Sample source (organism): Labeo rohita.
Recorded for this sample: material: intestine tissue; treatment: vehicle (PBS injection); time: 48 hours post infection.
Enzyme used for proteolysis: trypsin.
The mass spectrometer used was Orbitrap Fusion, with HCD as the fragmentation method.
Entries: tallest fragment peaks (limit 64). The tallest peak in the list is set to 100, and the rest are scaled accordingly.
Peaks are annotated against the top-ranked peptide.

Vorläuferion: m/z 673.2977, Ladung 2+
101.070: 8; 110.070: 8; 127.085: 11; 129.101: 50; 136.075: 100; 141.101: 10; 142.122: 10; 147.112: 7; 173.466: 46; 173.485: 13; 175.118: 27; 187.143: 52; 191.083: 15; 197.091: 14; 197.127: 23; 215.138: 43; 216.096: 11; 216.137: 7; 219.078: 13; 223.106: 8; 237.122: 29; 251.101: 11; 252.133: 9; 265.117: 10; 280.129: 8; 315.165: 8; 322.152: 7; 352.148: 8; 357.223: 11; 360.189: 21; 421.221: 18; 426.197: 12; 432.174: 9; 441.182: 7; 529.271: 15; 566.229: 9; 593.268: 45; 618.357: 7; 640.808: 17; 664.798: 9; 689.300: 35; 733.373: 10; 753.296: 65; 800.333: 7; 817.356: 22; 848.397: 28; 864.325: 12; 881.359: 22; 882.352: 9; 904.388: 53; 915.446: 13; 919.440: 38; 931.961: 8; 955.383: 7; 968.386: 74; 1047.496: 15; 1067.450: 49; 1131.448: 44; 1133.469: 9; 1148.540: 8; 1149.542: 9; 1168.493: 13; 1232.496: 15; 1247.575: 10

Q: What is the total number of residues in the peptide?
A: 11 residues.

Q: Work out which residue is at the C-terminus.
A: Arginine (R).

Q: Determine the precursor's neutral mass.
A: Neutral mass: 1344.581 Da; formula: (m/z − 1.00728) × 2.

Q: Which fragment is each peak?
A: y1 +R 175.118, y2 +M[Oxidation] 322.152, y3 +V 421.221, y5 +GD 593.268, y6 +C[Carbamidomethyl] 753.296, y7 +Q 881.359, y7++ 441.182, y8 +S 968.386, y9 +Y 1131.448, y9++ 566.229, y10 +T 1232.496, b2 +IT 215.138, y3-CH4SO 357.223, y5-CH4SO 529.271, y6-CH4SO 689.300, y7-CH4SO 817.356, y7-NH3 864.325, y7-H2O++ 432.174, y8-CH4SO 904.388, y9-CH4SO 1067.450, y10-CH4SO 1168.493, b2-H2O 197.127, b3-H2O 360.189, a2 187.143, int(SQ) 216.096, int(YS-CO) 223.106, int(TY-CO) 237.122, int(YS) 251.101, int(TY) 265.117, int(TYS) 352.148, imm Q 101.070, imm Y 136.075

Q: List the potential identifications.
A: ITYSQC[Carbamidomethyl]GDVM[Oxidation]R (confident, 99%)

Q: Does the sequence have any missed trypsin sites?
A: Zero.

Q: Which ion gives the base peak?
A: The signal at m/z 136.075 corresponds to imm Y, namely the immonium ion of tyrosine.

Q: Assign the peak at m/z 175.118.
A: You are looking at y1 at m/z 175.118, which corresponds to the last residue (R), charge 1+.

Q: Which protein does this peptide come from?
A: Myosin light polypeptide 6 isoform X1 (ROHU_029897, A0A498LTG0), residues 85 to 95; number of other genes with the same peptide: 1.